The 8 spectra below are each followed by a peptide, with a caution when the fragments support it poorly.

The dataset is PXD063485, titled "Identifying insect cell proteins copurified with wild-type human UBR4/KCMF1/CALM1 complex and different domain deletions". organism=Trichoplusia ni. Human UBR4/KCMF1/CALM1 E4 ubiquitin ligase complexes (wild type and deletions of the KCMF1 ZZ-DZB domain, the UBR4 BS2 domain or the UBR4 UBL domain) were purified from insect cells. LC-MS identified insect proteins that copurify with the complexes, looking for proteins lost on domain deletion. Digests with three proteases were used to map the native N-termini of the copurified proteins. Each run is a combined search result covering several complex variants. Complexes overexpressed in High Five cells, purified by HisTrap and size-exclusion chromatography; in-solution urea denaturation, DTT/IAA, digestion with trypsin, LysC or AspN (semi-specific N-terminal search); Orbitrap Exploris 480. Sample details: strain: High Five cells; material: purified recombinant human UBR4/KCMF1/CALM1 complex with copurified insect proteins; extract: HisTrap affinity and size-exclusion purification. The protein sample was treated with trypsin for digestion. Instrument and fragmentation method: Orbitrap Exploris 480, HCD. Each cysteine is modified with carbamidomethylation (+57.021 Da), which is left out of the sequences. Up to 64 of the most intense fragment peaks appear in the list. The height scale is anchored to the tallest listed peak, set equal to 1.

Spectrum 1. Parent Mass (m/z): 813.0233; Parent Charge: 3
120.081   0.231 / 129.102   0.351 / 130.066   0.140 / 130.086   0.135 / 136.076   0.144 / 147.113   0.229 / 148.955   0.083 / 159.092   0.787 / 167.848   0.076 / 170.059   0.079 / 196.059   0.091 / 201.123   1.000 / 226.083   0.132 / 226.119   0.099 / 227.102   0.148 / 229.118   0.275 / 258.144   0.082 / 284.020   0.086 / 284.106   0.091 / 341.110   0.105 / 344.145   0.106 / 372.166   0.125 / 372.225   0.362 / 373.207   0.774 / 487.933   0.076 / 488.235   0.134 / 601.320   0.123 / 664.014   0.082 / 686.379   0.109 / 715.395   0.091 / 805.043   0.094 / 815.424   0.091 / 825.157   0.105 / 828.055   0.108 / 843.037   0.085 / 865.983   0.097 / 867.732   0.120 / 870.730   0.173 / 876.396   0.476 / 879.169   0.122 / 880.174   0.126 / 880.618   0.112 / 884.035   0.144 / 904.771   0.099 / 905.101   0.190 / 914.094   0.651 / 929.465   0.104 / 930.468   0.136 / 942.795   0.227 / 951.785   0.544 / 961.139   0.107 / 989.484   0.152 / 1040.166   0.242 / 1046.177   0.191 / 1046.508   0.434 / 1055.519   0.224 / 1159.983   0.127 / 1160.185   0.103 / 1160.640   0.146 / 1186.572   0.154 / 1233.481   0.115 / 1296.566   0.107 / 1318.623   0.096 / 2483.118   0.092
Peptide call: ENDWGFSHFMAWNDVLDPEK
Confidence: 90%
Molecular formula: C111H149N27O34S
Protein match: Ubiquitin carboxyl-terminal hydrolase 7 (LOC113492018, A0A7E5V9X9)
Position in protein: 179-198
Order taken from the database: E1-M10, A11-W12, D14-V15, P18-E19
Assignments:
- y1, 147.11
- y3, 373.21
- y4, 488.24
- y5, 601.32
- y7, 815.42
- y8, 929.47
- y10, 1186.57
- y1-H2O, 129.10
- y1-NH3, 130.09
- y2-H2O, 258.14
- y2-NH3++, 130.07
- b2-H2O, 226.08
- b3-H2O, 341.11
- b10-H2O, 1233.48
- int. FSH, 372.17
- imm(F), 120.08
- imm(W), 159.09

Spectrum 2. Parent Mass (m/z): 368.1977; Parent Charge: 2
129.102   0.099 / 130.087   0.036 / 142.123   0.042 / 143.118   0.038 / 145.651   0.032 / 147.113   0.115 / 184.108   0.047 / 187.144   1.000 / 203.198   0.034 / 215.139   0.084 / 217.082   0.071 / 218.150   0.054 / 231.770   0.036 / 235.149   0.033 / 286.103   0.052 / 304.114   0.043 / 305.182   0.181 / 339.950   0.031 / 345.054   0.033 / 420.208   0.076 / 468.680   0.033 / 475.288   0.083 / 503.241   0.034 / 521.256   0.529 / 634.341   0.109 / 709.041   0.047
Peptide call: TLTDSAK
Confidence: 98%
Molecular formula: C30H54N8O13
Protein match: Zinc finger protein 521-like (LOC113508877, A0A7E5X3M9)
Position in protein: 1261-1267
Order taken from the database: none
Assignments:
- y1, 147.11
- y2, 218.15
- y3, 305.18
- y4, 420.21
- y5, 521.26
- y6, 634.34
- b2, 215.14
- y1-H2O, 129.10
- y1-NH3, 130.09
- y5-H2O, 503.24
- a2, 187.14
- int. TD, 217.08
- int. TDS-H2O, 286.10
- int. TDS, 304.11

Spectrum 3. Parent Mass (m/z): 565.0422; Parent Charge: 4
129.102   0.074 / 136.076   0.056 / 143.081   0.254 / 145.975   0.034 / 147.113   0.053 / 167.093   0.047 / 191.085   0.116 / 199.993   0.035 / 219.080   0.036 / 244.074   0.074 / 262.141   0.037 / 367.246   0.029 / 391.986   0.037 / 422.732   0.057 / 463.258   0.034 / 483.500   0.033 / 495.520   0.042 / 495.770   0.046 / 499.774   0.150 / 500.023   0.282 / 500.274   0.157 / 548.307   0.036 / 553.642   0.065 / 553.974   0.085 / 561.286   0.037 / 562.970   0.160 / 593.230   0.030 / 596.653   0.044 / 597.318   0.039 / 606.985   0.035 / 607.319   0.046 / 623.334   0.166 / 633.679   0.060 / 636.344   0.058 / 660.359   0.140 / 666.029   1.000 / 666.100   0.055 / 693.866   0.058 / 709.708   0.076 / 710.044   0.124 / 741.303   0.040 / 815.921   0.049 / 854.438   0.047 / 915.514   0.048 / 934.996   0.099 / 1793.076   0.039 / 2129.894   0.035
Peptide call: unassigned

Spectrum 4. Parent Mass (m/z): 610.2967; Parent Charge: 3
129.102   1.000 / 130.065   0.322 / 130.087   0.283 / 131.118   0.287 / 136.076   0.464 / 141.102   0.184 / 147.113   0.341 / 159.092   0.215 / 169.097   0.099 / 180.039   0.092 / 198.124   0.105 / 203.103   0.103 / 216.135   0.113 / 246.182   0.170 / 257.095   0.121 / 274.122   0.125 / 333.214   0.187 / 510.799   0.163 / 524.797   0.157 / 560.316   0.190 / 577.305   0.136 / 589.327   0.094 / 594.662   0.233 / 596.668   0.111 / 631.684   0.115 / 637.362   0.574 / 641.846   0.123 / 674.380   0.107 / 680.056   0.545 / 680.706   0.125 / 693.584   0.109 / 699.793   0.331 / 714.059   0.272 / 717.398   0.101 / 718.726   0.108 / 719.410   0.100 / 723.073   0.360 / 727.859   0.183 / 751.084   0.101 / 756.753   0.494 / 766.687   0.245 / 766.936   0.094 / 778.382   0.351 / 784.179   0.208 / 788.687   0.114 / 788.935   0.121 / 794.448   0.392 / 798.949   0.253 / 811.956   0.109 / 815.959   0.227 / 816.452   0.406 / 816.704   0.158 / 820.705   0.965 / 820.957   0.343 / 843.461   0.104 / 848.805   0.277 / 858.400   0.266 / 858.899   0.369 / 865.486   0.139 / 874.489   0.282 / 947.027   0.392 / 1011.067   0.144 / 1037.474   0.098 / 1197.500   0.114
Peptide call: ICTWDRDLSYWSVK
Confidence: 95%
Molecular formula: C83H121N21O24S
Protein match: Midasin (LOC113494871, A0A7E5VLK3)
Position in protein: 3787-3800
Order taken from the database: W4-D5, R6-W11
Assignments:
- y1, 147.11
- y2, 246.18
- y3, 333.21
- y9++, 577.31
- y11++, 727.86
- y12++, 778.38
- y13++, 858.40
- b2, 274.12
- y1-H2O, 129.10
- y1-NH3, 130.09
- imm(Y), 136.08
- imm(W), 159.09
- y13++ M+1, 858.90

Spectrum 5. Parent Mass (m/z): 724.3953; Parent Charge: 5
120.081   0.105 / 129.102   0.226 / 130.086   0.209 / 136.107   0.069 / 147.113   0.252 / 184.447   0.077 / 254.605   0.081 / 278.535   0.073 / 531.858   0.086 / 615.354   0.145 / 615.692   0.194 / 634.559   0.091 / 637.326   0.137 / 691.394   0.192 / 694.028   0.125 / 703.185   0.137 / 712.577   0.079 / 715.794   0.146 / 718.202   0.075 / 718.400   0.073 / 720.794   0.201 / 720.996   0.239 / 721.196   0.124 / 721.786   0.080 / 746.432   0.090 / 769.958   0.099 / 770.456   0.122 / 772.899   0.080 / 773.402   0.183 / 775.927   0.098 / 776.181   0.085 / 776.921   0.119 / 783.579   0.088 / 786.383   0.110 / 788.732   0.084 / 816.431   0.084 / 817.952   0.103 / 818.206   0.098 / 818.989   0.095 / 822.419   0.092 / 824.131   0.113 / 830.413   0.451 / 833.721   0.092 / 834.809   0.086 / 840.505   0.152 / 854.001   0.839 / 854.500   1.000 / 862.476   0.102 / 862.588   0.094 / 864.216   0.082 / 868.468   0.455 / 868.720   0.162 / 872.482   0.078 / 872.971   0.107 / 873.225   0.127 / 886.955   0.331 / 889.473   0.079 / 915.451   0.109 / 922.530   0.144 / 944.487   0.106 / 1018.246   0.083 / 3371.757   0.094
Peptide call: no reliable match

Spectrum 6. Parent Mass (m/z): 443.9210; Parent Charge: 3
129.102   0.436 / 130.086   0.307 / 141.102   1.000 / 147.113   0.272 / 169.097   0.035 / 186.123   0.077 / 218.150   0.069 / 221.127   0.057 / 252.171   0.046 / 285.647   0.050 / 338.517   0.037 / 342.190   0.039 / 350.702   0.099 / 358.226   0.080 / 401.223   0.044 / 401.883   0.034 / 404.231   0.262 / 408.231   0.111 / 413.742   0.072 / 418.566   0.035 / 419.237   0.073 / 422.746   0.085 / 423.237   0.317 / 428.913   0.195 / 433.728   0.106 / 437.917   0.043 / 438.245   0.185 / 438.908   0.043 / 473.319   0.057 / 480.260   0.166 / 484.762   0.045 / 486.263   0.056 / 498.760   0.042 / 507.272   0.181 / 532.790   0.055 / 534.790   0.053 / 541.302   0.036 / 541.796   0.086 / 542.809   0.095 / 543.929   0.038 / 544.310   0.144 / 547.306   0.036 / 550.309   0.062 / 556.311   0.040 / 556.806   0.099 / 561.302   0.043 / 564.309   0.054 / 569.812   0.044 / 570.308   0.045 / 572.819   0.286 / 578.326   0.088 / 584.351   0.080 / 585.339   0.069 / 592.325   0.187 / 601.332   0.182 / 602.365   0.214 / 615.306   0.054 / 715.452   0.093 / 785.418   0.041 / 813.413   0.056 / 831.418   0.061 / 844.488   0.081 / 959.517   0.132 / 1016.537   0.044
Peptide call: K[+114.0429]KDELERVAK
Confidence: 55%
Other contenders: KK[+114.0429]DELERVAK, probability 45%
Protein match: Ribosomal protein S5 (LOC113492600, Q4VM05)
Position in protein: 207-216
Assignments (first sequence):
- y1, 147.11
- y2, 218.15
- y4, 473.32
- y5, 602.37
- y6, 715.45
- y6++, 358.23
- y7, 844.49
- y7++, 422.75
- y8, 959.52
- y8++, 480.26
- y9++, 544.31
- b2++, 186.12
- b3, 486.26
- b4, 615.31
- b7++, 507.27
- b8++, 556.81
- b9++, 592.33
- y1-H2O, 129.10
- y1-NH3, 130.09
- y5-H2O, 584.35
- y5-NH3, 585.34
- y7-H2O++, 413.74
- b7-NH3++, 498.76
- precursor-H2O+++, 437.92
- precursor-NH3+++, 438.25

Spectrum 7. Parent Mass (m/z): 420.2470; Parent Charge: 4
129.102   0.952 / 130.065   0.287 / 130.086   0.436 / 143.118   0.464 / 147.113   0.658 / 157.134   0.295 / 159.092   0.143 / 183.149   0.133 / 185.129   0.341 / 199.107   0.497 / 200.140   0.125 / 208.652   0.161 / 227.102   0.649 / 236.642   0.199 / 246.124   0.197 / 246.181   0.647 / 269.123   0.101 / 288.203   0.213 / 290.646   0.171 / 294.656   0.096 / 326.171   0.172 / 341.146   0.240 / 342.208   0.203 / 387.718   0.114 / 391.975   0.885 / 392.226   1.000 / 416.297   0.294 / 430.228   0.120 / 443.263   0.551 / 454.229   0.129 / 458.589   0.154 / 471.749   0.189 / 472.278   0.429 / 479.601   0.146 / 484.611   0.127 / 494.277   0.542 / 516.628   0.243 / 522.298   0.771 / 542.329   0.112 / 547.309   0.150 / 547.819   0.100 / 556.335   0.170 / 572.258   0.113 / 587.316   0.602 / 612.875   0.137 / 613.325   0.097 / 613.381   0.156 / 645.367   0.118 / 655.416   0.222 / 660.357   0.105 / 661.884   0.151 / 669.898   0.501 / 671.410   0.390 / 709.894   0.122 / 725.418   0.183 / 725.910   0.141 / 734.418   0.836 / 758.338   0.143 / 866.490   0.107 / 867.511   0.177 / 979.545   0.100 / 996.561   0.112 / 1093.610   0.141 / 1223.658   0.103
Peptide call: IPENLQNRLKPEVK
Confidence: 98%
Molecular formula: C74H128N22O22
Protein match: G patch domain-containing protein 1 homolog (LOC113494288, A0A7E5VJJ0)
Position in protein: 793-806
Order taken from the database: Q6-K10, P11-E12
Assignments:
- y1, 147.11
- y2, 246.18
- y4, 472.28
- y4++, 236.64
- y9++, 556.34
- y10++, 612.88
- y11++, 669.90
- y12++, 734.42
- y13+++, 522.30
- y13++++, 391.98
- b4, 454.23
- y1-H2O, 129.10
- y1-NH3, 130.09
- y9-NH3++, 547.82
- y12-H2O++, 725.42
- y12-NH3++, 725.91
- a2, 183.15
- int. PEV, 326.17
- int. PEN, 341.15
- y13++++ M+1, 392.23
- y10++ M+1, 613.38

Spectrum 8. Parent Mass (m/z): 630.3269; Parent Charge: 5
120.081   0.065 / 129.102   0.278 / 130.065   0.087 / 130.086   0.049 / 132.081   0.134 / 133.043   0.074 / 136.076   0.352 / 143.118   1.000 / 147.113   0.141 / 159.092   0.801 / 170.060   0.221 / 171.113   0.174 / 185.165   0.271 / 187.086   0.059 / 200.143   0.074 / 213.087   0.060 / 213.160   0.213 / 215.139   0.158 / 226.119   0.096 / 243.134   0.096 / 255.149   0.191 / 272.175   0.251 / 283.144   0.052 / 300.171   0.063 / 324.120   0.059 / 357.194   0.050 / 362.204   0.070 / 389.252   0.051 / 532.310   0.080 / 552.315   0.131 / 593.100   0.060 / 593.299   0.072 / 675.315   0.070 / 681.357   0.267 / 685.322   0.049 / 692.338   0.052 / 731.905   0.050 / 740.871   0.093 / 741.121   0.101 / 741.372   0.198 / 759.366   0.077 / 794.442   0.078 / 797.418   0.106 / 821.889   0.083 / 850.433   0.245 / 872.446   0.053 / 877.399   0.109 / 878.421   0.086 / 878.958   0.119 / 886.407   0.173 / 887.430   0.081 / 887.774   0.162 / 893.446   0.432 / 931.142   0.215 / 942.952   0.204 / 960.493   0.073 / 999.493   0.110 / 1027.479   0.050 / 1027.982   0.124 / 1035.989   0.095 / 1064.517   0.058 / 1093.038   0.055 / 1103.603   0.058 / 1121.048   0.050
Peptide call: GIWLEASRSLDYYMLRNGDLLEYNKK
Confidence: 99%
Molecular formula: C142H219N37O42S
Protein match: Talin-1 isoform X1 (LOC113499982, A0A7E5W6Y1)
Position in protein: 62-87
Order taken from the database: G1-I2, A6-D11, L15-D19, N24-K25
Assignments:
- y1, 147.11
- y3, 389.25
- y4, 552.32
- y5, 681.36
- y6, 794.44
- y12++, 731.91
- y13++, 797.42
- y14++, 878.96
- y15++, 960.49
- y21+++, 850.43
- y22+++, 893.45
- y23+++, 931.14
- b2, 171.11
- b3, 357.19
- b19++, 1121.05
- y1-H2O, 129.10
- y1-NH3, 130.09
- a2, 143.12
- int. LE-CO, 215.14
- int. LE, 243.13
- int. IW-CO, 272.18
- int. IW, 300.17
- imm(Y), 136.08
- imm(W), 159.09